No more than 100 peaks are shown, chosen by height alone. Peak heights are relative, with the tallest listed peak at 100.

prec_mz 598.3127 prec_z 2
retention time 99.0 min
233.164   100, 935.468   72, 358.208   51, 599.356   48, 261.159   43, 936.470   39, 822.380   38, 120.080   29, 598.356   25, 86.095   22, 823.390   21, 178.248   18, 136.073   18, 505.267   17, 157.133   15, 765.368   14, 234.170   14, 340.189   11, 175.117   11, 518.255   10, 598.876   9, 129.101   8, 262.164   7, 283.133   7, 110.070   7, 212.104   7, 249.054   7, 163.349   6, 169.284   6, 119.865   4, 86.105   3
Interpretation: FILGMEFPNK, probability 99%
Modifications: none
Precursor mass error: +0.1 ppm
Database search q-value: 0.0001
Neutral mass: 1194.611 Da
Order not shown by the fragments: F1-I2, G4-F7, N9-K10
Fragment assignments: 86.095 = imm L/I | 120.080 = imm F | 129.101 = y1-H2O+ | 212.104 = internal PN | 233.164 = a2+ | 234.170 = a2+ iso1 | 261.159 = b2+ | 262.164 = b2+ iso1 | 358.208 = y3+ | 822.380 = y7+ | 823.390 = y7+ iso1 | 935.468 = b8+ | 936.470 = b8+ iso1

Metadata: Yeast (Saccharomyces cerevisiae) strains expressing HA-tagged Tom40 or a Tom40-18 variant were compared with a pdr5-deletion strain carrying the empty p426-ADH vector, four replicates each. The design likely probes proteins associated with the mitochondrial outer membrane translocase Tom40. Sample conditions: organism: Saccharomyces cerevisiae. The digest was prepared with trypsin. MS2 fragmentation method: HCD.